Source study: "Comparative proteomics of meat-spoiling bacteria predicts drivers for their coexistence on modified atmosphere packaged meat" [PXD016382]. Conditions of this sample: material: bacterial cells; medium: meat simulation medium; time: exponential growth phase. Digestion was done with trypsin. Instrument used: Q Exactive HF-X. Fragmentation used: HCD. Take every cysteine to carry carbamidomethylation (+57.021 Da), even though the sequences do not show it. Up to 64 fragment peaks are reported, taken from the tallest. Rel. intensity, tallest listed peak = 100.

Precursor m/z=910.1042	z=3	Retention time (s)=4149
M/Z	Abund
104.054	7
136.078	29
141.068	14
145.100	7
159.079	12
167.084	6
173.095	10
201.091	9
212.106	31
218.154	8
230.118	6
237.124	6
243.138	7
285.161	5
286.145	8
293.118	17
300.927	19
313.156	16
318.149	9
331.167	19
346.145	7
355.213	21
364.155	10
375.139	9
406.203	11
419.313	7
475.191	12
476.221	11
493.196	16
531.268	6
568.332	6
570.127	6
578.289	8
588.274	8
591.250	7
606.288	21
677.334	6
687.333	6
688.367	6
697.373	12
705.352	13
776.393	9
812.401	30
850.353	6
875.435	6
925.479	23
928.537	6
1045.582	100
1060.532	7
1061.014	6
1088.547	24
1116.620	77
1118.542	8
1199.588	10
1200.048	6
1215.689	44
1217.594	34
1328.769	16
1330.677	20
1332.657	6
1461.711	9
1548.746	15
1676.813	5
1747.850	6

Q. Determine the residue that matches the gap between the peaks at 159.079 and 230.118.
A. The spacing of 71.039 matches alanine (A), whose residue mass is 71.037.

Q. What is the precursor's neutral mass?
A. It is 2727.291 Da, since (m/z − 1.00728) × 3 gives that value.

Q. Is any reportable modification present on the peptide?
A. No, none.

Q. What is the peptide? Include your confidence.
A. {"GTATYDGMALAQSMIEYIDENVHAK": "99%"}

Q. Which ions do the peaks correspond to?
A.
- 104.054: Imm-M
- 136.078: Imm-Y
- 141.068: b2-H2O
- 145.100: int(TA-CO)
- 159.079: b2
- 173.095: int(TA)
- 212.106: b3-H2O
- 218.154: y2
- 230.118: b3
- 243.138: int(IE)
- 293.118: int(EY)
- 313.156: b4-H2O
- 331.167: b4
- 355.213: y3
- 375.139: int(DGMA)
- 406.203: int(IEY)
- 476.221: b5-H2O
- 568.332: y5
- 591.250: b6-H2O
- 697.373: y6
- 812.401: y7
- 850.353: b9-H2O
- 925.479: y8
- 1060.532: y19++
- 1088.547: y9
- 1199.588: y10-H2O
- 1217.594: y10
- 1330.677: y11
- 1461.711: y12
- 1548.746: y13
- 1676.813: y14
- 1747.850: y15

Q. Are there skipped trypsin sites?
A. None were missed.

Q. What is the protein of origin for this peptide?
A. DNA mismatch repair protein MutS (mutS, A0A1D2LYB1, Brochothrix thermosphacta), residues 690 to 714.

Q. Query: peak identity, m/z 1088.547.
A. That peak, m/z 1088.547, is y9: the last 9 residues (YIDENVHAK), charge 1+.

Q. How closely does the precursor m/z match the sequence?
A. The calculated m/z comes out at 910.0913, for an error of +14.2 ppm.